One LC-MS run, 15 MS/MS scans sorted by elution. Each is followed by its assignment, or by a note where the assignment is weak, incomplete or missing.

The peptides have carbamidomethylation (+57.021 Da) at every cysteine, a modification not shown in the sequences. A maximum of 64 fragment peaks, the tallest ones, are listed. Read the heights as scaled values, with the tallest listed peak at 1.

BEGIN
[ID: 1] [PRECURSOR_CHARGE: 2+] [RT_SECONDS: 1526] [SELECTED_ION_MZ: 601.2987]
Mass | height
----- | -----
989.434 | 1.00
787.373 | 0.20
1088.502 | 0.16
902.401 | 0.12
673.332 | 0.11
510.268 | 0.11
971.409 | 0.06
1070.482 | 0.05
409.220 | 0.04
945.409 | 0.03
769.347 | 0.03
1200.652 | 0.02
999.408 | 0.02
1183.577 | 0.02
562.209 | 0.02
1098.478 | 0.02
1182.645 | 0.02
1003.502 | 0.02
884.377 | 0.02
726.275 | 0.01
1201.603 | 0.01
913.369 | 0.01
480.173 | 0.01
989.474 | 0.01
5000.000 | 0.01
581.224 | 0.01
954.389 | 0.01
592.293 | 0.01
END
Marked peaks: 409.220 [y3 +YAR], 510.268 [y4 +T], 673.332 [y5 +Y], 787.373 [y6 +N], 902.401 [y7 +D], 989.434 [y8 +S], 1088.502 [y9 +V], 1070.482 [y9-H2O], 592.293 [precursor-H2O++], 480.173 [int SDNY]
Peptide call: IVSDNYTYAR, 99%
Explained intensity: 84%
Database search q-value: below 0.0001

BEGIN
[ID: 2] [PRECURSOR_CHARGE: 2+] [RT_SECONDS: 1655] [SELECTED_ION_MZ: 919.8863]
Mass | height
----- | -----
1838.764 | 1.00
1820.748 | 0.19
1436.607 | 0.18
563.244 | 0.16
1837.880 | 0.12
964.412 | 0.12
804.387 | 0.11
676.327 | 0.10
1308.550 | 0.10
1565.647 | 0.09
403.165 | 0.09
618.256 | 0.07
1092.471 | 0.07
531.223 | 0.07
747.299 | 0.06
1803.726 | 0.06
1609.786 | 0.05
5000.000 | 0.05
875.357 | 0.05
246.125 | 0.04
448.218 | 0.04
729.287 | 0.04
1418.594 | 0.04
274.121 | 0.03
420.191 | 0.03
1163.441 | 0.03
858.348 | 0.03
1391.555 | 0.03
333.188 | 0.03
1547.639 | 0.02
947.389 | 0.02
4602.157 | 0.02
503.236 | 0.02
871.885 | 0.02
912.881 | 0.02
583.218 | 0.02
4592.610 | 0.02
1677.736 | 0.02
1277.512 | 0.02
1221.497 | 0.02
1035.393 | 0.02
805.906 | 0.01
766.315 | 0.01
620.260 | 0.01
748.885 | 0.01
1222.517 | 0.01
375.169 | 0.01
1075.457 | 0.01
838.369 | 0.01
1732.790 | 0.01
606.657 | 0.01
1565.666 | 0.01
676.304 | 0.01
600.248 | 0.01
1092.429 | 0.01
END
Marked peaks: 333.188 [y3 +GTR], 448.218 [y4 +D], 563.244 [y5 +D], 676.327 [y6 +L], 804.387 [y7 +Q], 964.412 [y8 +C], 1092.471 [y9 +Q], 1308.550 [y11 +SE], 1436.607 [y12 +Q], 1565.647 [y13 +E], 274.121 [b2 +CL], 403.165 [b3 +E], 531.223 [b4 +Q], 618.256 [b5 +S], 747.299 [b6 +E], 875.357 [b7 +Q], 1035.393 [b8 +C], 1163.441 [b9 +Q], 1391.555 [b11 +LD], 947.389 [y8-NH3], 1075.457 [y9-NH3], 1418.594 [y12-H2O], 1547.639 [y13-H2O], 600.248 [b5-H2O], 729.287 [b6-H2O], 246.125 [a2], 375.169 [a3], 1838.764 [precursor]
Peptide call: CLEQSEQCQLDDGTR, 99%
Explained intensity: 76%
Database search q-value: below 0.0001

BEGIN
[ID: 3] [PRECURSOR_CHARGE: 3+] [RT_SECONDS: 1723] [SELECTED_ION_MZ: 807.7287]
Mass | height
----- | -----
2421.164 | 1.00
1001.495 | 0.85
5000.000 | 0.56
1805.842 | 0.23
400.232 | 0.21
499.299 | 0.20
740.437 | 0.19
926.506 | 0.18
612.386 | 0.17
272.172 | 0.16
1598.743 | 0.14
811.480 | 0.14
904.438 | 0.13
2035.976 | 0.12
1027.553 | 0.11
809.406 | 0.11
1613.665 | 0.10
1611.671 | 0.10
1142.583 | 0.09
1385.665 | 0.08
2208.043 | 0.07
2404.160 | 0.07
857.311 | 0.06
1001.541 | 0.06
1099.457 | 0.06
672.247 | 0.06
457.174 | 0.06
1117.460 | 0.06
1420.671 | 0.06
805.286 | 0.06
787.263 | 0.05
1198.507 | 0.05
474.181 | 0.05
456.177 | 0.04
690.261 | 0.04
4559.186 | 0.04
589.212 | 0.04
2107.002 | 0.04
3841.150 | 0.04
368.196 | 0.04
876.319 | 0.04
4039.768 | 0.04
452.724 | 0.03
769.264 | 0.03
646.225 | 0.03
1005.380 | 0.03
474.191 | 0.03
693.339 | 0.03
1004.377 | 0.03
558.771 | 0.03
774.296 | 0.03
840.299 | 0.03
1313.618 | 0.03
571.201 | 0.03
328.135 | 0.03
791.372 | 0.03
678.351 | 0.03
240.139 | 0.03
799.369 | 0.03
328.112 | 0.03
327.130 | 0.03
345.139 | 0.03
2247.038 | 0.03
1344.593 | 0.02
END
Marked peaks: 678.351 [y5], 904.438 [y7 +PE], 452.724 [y7++], 1001.495 [y8 +P], 558.771 [y9++ +D], 2035.976 [y17], 2107.002 [y18 +A], 2208.043 [y19 +T], 1420.671 [b14], 2247.038 [b21], 1344.593 [y11-H2O], 368.196 [b5-H2O], 799.369 [b16-NH3++], 2421.164 [precursor]
Peptide call: AAATATKPTFVDMDPPEHTQHR, 90%
Explained intensity: 38%
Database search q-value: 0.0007

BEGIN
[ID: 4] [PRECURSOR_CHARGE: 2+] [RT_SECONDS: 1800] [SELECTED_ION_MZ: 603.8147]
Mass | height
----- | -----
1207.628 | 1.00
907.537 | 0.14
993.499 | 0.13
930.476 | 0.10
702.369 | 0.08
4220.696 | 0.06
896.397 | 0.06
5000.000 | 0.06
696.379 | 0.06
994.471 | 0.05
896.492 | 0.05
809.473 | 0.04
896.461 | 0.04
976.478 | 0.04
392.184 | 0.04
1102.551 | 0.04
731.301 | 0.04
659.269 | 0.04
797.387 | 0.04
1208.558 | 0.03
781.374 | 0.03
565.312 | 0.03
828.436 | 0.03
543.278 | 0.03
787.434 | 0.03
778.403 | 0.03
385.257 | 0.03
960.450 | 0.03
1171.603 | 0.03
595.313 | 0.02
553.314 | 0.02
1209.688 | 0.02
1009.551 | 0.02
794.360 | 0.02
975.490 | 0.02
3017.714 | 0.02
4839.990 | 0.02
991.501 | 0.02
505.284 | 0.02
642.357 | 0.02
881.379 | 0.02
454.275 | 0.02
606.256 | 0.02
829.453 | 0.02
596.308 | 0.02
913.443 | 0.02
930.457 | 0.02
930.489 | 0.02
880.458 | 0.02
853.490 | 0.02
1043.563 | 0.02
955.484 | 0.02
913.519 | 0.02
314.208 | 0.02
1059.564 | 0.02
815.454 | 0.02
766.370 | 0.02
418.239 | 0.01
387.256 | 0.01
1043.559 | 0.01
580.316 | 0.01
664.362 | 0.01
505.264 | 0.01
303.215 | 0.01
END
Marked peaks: 303.215 [y2 +KR], 418.239 [y3 +D], 565.312 [y4 +F], 702.369 [y5 +H], 815.454 [y6 +I], 930.476 [y7 +D], 1043.563 [y8 +I], 392.184 [b3 +YID], 505.264 [b4 +I], 913.443 [y7-NH3], 595.313 [precursor-NH3++]
Peptide call: YIDIHFDKR, 90%
Explained intensity: 12%
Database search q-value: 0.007

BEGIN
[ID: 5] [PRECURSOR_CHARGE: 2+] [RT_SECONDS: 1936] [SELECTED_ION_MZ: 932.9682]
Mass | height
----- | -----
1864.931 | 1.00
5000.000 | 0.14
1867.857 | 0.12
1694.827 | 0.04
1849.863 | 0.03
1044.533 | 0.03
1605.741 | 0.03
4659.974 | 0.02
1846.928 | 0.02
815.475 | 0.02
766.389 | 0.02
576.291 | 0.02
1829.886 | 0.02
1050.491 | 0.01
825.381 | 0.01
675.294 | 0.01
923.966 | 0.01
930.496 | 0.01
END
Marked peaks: 815.475 [y7], 930.496 [y8 +D], 1044.533 [y9 +N], 766.389 [y13++], 1694.827 [y14 +Y], 1050.491 [b9], 1605.741 [b14], 675.294 [b6-H2O], 923.966 [precursor-H2O++], 1864.931 [precursor]
Peptide call: AVYETEKNDLANEQIK, 60%; else AVYETEKNDLANEQLK, 30%
The sequence fits with Ile and with Leu.

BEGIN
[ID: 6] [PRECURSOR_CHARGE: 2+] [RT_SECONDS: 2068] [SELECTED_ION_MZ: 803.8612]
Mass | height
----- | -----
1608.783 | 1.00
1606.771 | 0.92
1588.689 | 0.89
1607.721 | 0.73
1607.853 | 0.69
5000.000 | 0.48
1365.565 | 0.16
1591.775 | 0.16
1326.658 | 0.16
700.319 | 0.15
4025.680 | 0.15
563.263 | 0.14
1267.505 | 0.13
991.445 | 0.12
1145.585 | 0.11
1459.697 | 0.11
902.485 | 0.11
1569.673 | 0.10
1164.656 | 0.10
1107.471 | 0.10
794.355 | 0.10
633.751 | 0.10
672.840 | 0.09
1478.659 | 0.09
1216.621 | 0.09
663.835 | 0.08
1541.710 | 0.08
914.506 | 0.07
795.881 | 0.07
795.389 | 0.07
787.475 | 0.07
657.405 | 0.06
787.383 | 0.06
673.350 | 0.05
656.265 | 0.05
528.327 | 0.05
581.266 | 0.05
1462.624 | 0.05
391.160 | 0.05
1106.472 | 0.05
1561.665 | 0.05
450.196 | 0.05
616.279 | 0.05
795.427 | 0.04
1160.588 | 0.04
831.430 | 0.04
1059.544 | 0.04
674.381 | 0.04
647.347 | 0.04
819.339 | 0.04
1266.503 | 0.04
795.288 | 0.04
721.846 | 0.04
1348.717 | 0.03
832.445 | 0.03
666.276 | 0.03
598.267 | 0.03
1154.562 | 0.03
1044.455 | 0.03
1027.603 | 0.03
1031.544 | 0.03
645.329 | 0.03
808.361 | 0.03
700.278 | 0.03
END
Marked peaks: 563.263 [y4], 700.319 [y5 +H], 991.445 [y8 +GYA], 1106.472 [y9 +D], 1266.503 [y10 +C], 633.751 [y10++], 1365.565 [y11 +V], 1478.659 [y12 +L], 616.279 [b5], 1044.455 [b9], 598.267 [b5-H2O], 819.339 [b7-NH3]
Peptide call: QLVCDGYAHCLDR, 90%
Explained intensity: 11%
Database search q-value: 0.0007
Another precursor seems to contribute: VTNEHIQELALGQR, 2+, precursor 804.43. Ions: 581.266 [b5], 657.405 [y6], 914.506 [y8], 1164.656 [y10]

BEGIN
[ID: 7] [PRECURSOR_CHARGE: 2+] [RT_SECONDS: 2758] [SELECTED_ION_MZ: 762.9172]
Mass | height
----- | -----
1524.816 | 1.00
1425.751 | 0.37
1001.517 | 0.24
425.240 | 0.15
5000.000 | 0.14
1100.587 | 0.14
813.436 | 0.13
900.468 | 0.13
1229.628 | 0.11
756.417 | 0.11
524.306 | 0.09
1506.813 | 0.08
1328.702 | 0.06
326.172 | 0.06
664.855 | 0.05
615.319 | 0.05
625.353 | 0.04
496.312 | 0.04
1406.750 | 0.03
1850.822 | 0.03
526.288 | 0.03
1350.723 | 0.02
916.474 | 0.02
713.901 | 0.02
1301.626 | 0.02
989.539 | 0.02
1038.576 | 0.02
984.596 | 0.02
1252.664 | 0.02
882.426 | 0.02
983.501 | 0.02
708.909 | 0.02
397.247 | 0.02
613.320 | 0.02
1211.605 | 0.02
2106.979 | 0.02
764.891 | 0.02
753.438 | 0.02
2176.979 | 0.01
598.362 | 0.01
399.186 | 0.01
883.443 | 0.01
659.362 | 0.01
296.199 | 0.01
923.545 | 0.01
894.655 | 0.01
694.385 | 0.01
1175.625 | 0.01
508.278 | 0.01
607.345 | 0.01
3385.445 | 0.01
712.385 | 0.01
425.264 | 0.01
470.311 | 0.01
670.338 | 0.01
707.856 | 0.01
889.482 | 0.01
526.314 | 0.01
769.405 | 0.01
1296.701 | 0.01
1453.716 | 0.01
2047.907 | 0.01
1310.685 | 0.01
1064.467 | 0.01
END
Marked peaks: 425.264 [y3 +HLR], 659.362 [y5 +SF], 756.417 [y6 +P], 813.436 [y7 +G], 900.468 [y8 +S], 1001.517 [y9 +T], 1100.587 [y10 +V], 1229.628 [y11 +E], 615.319 [y11++], 1328.702 [y12 +V], 664.855 [y12++], 1425.751 [y13 +P], 296.199 [b3 +VPV], 425.240 [b4 +E], 524.306 [b5 +V], 625.353 [b6 +T], 712.385 [b7 +S], 769.405 [b8 +G], 1350.723 [b13], 883.443 [y8-NH3], 983.501 [y9-H2O], 1211.605 [y11-H2O], 1310.685 [y12-H2O], 607.345 [b6-H2O], 694.385 [b7-H2O], 397.247 [a4], 496.312 [a5], 1524.816 [precursor], 326.172 [int PVE], 526.288 [int PVEVT], 613.320 [int PVEVTS]
Peptide call: VPVEVTSGPSFHLR, 99%
Explained intensity: 80%
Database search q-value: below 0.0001

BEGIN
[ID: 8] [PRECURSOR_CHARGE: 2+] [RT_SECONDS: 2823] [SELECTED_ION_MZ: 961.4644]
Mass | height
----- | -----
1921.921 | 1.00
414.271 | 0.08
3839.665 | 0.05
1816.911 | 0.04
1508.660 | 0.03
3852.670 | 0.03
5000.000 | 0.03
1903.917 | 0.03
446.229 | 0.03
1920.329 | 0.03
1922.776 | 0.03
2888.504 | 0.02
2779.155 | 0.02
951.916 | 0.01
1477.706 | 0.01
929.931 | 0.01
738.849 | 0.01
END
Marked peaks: 414.271 [y4], 738.849 [y13++], 446.229 [b4], 1508.660 [b13], 1921.921 [precursor]
Peptide call: TKTDPDGTVYEWDPAVK, 60%

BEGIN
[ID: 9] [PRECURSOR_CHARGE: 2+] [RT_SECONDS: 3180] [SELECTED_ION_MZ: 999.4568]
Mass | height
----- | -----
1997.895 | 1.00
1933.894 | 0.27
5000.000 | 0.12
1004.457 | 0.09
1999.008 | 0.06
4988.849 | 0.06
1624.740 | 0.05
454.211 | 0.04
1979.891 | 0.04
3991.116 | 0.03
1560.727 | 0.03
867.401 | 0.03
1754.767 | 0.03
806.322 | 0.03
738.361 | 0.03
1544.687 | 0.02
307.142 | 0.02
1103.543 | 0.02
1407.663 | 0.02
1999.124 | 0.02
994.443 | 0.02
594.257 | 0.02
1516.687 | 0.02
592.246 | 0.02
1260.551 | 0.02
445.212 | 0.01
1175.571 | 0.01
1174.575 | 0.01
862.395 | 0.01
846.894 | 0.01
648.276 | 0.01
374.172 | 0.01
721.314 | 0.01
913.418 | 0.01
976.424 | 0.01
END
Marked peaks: 307.142 [y2 +CK], 454.211 [y3 +F], 738.361 [y6 +GNI], 867.401 [y7 +E], 1004.457 [y8 +H], 1103.543 [y9 +V], 1174.575 [y10 +A], 1624.740 [y14], 374.172 [b3 +MLE], 445.212 [b4 +A], 592.246 [b5 +M(+15.99)], 994.443 [b9], 1260.551 [b11 +HE], 1544.687 [b14 +GNI], 1560.727 [y14-CH4SO], 806.322 [b7-H2O], 976.424 [b9-H2O], 1516.687 [a14], 1997.895 [precursor], 1175.571 [y10 13C]
Peptide call: MLEAM(+15.99)TMAVHEGNIFCK, 95%; else MLEAMTM(+15.99)AVHEGNIFCK, 5%
Too few site-determining ions to place the modification firmly.
Explained intensity: 68%
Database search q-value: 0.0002

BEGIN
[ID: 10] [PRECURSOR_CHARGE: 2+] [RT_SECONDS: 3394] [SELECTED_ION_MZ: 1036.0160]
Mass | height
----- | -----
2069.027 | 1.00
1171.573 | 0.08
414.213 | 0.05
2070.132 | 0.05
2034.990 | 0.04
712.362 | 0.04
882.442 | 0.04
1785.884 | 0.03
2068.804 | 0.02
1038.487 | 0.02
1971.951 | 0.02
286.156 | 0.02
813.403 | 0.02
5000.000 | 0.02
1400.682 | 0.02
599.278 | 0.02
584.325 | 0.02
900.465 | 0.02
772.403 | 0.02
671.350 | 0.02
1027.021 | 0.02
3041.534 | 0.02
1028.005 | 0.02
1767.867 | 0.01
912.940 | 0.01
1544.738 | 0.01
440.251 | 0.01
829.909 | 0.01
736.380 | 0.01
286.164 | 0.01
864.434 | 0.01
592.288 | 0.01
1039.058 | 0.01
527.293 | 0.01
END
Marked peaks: 599.278 [y5], 712.362 [y6 +L], 813.403 [y7 +T], 1171.573 [y10 +PNF], 1400.682 [y12 +TQ], 1544.738 [y14 +GS], 1785.884 [y16 +QL], 1971.951 [y17 +W], 286.156 [b2 +VW], 414.213 [b3 +Q], 527.293 [b4 +L], 584.325 [b5 +G], 671.350 [b6 +S], 772.403 [b7 +T], 900.465 [b8 +Q], 1767.867 [y16-H2O], 882.442 [b8-H2O], 1027.021 [precursor-H2O++]
Peptide call: VWQLGSTQPNFTLEGHEK, 99%
Explained intensity: 26%
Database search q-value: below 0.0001

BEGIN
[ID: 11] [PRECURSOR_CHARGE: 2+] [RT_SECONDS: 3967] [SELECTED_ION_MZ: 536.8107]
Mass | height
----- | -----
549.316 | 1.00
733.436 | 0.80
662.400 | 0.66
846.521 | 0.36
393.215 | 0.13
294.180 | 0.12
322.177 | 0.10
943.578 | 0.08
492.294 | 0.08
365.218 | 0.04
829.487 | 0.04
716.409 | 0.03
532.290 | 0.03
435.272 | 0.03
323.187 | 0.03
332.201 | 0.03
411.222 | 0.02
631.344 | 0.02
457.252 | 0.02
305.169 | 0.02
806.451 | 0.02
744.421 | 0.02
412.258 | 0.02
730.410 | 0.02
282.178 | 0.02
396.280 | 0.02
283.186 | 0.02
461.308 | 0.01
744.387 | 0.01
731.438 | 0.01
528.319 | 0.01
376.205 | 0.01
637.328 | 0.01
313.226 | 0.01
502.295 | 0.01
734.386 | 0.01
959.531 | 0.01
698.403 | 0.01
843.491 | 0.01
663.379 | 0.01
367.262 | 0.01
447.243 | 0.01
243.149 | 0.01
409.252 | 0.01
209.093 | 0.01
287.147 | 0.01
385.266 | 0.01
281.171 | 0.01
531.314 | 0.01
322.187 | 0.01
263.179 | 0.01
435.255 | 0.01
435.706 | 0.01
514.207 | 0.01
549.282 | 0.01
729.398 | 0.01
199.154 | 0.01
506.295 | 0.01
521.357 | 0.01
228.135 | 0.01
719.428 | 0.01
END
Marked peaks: 322.187 [y2 +FR], 435.272 [y3 +I], 492.294 [y4 +G], 549.316 [y5 +G], 662.400 [y6 +L], 733.436 [y7 +A], 846.521 [y8 +I], 943.578 [y9 +P], 411.222 [b4], 532.290 [y5-NH3], 323.187 [y6-NH3++], 716.409 [y7-NH3], 829.487 [y8-NH3], 209.093 [b2-H2O], 322.177 [b3-H2O], 393.215 [b4-H2O], 506.295 [b5-H2O], 228.135 [int LGG]
Peptide call: EPIALGGIFR, 99%
Explained intensity: 82%
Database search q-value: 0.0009

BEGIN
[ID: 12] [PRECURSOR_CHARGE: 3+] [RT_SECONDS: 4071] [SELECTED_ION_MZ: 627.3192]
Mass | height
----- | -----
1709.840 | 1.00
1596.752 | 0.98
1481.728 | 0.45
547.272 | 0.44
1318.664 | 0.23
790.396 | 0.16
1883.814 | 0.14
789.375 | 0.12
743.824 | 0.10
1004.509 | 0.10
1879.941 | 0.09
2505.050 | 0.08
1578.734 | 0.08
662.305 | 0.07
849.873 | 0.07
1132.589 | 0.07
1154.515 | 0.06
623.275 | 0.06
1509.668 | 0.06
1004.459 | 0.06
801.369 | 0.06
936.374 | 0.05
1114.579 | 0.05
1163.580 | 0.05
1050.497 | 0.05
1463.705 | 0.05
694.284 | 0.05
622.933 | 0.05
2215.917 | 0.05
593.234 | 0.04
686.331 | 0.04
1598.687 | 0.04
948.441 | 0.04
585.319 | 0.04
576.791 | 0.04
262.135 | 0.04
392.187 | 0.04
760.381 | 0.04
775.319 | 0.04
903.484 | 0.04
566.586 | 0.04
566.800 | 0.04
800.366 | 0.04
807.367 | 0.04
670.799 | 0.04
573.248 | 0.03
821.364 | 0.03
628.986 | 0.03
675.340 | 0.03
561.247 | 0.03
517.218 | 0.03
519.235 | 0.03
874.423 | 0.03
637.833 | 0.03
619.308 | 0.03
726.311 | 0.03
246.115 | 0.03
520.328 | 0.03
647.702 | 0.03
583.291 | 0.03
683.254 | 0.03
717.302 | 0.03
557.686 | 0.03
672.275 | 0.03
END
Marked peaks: 262.135 [y2 +DK], 547.272 [y5 +PTS], 662.305 [y6 +D], 790.396 [y7 +K], 903.484 [y8 +I], 1004.509 [y9 +T], 1132.589 [y10 +Q], 566.800 [y10++], 1318.664 [y11 +W], 1481.728 [y12 +Y], 1596.752 [y13 +D], 1709.840 [y14 +I], 1114.579 [y10-H2O], 1463.705 [y12-H2O], 1578.734 [y13-H2O], 1879.941 [precursor], 593.234 [int DYWQ]
Peptide call: GIIDYWQTIKDPTSDK, 99%
Explained intensity: 65%
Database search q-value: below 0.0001

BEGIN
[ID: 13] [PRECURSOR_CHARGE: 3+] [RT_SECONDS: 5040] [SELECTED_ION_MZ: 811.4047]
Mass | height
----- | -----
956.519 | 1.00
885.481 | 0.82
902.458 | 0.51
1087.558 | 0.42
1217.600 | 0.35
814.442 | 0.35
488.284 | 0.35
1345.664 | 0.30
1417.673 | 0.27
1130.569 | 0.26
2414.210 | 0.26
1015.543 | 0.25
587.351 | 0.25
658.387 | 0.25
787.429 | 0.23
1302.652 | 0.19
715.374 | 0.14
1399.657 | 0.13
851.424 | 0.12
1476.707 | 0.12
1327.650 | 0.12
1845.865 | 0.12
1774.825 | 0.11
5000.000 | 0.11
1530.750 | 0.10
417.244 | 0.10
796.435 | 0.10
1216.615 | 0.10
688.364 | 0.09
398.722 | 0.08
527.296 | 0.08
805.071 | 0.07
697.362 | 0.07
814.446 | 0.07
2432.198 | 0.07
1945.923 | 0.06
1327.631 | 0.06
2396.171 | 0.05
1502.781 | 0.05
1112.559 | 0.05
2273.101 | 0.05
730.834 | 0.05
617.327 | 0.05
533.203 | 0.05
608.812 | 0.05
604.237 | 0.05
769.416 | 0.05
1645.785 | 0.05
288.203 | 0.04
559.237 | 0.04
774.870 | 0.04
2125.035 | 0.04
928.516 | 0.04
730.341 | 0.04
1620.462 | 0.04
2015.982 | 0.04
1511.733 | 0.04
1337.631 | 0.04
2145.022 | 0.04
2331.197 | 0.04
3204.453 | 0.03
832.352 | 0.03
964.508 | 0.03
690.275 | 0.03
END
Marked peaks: 527.296 [b4], 715.374 [b6 +ST], 814.442 [b7 +V], 885.481 [b8 +A], 956.519 [b9 +A], 1087.558 [b10 +M], 1530.750 [y14-NH3], 697.362 [b6-H2O], 796.435 [b7-H2O], 398.722 [b7-H2O++], 1216.615 [precursor++]
Peptide call: RQLESTVAAMQADLDEAITELK, 90%
Explained intensity: 35%
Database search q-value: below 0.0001

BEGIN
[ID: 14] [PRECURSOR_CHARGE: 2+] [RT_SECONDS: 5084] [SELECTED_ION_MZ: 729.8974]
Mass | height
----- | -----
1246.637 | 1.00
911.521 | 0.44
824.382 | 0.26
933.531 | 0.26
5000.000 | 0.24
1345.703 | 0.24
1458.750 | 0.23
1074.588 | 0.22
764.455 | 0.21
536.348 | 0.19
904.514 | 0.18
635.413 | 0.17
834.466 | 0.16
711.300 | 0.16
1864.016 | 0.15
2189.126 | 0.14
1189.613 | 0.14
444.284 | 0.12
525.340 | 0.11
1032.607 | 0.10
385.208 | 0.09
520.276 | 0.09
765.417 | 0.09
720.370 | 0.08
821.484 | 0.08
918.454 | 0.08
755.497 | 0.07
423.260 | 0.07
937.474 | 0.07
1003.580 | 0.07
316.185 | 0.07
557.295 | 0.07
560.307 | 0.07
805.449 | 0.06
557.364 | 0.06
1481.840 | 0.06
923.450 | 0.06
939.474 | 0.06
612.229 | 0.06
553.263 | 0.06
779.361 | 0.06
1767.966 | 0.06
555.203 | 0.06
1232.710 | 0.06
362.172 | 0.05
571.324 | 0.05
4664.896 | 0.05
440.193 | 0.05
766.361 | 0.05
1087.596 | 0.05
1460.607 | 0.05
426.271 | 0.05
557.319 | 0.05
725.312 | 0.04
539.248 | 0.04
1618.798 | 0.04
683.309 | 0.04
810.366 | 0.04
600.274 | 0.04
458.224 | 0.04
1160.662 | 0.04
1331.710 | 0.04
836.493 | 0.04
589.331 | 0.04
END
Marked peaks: 423.260 [y3 +LYK], 536.348 [y4 +L], 635.413 [y5 +V], 764.455 [y6 +E], 911.521 [y7 +F], 1074.588 [y8 +Y], 1189.613 [y9 +D], 1246.637 [y10 +G], 1345.703 [y11 +V], 385.208 [b4], 824.382 [b7 +YFE], 923.450 [b8 +V], 539.248 [int YFEV]
Peptide call: IVGDYFEVLLYK, 99%
Explained intensity: 43%
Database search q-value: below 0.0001

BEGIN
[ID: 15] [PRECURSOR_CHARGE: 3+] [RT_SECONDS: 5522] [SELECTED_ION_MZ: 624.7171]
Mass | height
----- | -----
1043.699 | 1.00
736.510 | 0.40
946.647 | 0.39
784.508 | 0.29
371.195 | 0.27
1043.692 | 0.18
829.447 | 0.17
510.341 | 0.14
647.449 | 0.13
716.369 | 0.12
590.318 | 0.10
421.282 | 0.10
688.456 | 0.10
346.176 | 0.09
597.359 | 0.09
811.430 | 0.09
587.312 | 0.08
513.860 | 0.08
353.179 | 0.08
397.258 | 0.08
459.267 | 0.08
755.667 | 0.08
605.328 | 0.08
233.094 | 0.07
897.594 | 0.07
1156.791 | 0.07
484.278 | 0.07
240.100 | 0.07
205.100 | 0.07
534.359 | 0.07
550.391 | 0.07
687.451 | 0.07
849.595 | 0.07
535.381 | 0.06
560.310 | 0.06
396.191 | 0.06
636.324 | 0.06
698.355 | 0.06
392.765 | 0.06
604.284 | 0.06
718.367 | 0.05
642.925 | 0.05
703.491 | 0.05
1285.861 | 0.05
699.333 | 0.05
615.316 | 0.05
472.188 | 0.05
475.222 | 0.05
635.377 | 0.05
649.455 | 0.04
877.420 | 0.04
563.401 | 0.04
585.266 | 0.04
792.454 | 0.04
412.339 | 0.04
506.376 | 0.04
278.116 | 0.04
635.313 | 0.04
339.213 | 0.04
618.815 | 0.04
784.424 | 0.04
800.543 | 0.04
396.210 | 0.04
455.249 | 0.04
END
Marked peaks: 397.258 [y3 +HLK], 510.341 [y4 +I], 736.510 [y6 +LI], 849.595 [y7 +I], 946.647 [y8 +P], 1043.699 [y9 +P], 1156.791 [y10 +L], 642.925 [y11++ +Q], 233.094 [b2 +TM], 346.176 [b3 +L], 459.267 [b4 +I], 716.369 [b6 +EQ], 829.447 [b7 +L], 698.355 [b6-H2O], 699.333 [b6-NH3], 811.430 [b7-H2O], 205.100 [a2], 371.195 [int IEQ], 421.282 [int LPPI], 484.278 [int LIEQ], 647.449 [int PPILII]
Peptide call: TMLIEQLPPILIIHLK, 99%
Explained intensity: 56%
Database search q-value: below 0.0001

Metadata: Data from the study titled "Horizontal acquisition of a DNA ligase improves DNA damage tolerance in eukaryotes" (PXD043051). Sampled organism(s): Adineta vaga. Sample details: material: whole animal soluble protein extract. The peptides come from proteins digested with trypsin. Spectra were acquired on timsTOF Pro.